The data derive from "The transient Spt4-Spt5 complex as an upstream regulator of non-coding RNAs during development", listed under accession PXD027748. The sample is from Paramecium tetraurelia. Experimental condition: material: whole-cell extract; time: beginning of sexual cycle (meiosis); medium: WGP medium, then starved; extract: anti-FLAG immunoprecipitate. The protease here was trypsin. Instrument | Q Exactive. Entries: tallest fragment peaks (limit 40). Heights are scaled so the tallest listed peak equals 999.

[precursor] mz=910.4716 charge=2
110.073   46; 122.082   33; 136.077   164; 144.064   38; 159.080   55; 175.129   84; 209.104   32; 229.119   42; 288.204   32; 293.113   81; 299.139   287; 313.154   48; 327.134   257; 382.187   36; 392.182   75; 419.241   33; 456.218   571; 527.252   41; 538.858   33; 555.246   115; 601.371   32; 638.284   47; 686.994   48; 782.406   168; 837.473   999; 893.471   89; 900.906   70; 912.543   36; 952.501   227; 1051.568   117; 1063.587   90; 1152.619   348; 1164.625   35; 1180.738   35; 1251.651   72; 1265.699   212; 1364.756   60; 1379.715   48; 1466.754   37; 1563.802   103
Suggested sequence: YYEVITVDPFHPAIR (near certain, 99%)
Share of listed intensity explained: 63% | Bonds covered: 7 of 14 | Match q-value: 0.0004 | Precursor neutral mass: 1818.929 Da
Fragment annotation: {"288.204": "y2", "837.473": "y7", "419.241": "y7²⁺", "952.501": "y8", "1051.568": "y9", "1152.619": "y10", "1265.699": "y11", "327.134": "b2", "555.246": "b4", "299.139": "a2", "527.252": "a4", "229.119": "int. EV", "293.113": "int. YE", "382.187": "int. PFH", "392.182": "int. YEV", "110.073": "H immonium", "136.077": "Y immonium"}